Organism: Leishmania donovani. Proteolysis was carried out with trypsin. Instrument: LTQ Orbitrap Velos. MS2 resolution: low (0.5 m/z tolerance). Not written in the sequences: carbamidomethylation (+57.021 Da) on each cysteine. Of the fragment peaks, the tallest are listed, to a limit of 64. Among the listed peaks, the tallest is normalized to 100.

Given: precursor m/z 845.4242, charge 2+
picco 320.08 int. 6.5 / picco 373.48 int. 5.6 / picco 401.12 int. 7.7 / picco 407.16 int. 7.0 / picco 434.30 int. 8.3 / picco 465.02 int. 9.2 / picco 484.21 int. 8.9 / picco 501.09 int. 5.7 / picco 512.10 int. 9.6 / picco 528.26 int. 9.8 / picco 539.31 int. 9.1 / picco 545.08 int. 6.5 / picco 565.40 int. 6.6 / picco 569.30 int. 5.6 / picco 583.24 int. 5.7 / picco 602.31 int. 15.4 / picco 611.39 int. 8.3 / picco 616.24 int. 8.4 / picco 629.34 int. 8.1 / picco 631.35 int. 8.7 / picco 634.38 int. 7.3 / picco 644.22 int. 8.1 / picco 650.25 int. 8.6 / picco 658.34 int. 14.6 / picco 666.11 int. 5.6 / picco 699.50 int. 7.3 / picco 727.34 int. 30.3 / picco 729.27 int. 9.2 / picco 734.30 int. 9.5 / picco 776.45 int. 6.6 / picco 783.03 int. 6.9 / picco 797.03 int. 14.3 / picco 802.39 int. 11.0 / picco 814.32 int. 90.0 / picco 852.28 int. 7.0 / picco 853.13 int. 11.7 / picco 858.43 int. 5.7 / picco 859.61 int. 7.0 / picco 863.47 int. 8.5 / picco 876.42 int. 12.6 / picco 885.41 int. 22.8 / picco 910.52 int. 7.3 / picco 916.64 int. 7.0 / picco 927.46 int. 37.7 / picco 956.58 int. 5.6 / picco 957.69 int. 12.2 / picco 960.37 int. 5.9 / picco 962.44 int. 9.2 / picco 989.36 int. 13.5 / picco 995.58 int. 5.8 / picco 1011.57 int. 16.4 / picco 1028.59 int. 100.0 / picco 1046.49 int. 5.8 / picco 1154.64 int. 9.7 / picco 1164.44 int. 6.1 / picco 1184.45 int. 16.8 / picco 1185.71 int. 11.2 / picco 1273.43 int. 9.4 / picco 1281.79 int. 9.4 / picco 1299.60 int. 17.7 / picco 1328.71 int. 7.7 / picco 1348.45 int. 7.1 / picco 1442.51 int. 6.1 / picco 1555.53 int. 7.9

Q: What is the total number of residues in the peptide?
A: Residue count: 16.

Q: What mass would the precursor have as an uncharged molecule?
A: The neutral mass is 1688.834 Da, from (m/z − 1.00728) × 2.

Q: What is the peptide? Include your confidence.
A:
1. VGSFDGVTLSSTYQTK (firm, 99%)

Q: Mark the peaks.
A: 539.31 is y4, 727.34 is y6, 814.32 is y7, 927.46 is y8, 1028.59 is y9, 1184.45 is y11, 1299.60 is y12, 650.25 is y12++, 876.42 is b9, 1442.51 is b14, 910.52 is y8-NH3, 545.08 is b6-H2O, 644.22 is b7-H2O, 858.43 is b9-H2O, 634.38 is a7

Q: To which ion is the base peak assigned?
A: m/z 1028.59 is y9: the last 9 residues (TLSSTYQTK), charge 1+.